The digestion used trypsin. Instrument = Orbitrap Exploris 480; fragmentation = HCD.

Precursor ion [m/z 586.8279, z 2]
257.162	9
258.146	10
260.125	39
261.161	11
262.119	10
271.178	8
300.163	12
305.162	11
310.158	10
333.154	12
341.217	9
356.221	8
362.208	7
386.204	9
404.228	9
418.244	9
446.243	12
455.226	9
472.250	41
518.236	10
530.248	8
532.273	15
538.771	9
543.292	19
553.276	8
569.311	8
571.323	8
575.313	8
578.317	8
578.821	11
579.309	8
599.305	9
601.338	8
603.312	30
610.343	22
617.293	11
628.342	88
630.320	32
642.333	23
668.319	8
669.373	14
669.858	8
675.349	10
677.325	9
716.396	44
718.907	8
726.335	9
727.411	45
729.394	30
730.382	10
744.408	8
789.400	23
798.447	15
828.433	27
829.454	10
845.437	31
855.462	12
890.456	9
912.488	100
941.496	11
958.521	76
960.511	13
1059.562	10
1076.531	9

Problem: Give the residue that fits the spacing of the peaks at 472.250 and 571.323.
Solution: They sit 99.073 apart, and that matches valine (V) (residue mass 99.068).

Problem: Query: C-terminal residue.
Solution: The residue is arginine (R).

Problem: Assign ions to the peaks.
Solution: 472.25 y4; 571.32 y5 +V; 628.34 y6 +G; 727.41 y7 +V; 855.46 y9 +GA; 912.49 y10 +G; 1059.56 y11 +F; 261.16 b2 +LF; 446.24 b5 +GGA; 798.45 b9; 455.23 y4-NH3; 418.24 a5; 578.32 precursor-NH3++; 262.12 int(FGG); 333.15 int(FGGA)

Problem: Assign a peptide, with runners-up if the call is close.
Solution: LFGGAVGVPAER - 0.90
Likely also present: TILELAEQQK/2 at m/z 586.83, with 532.27 y4; 603.31 y5; 716.40 y6; 845.44 y7; 958.52 y8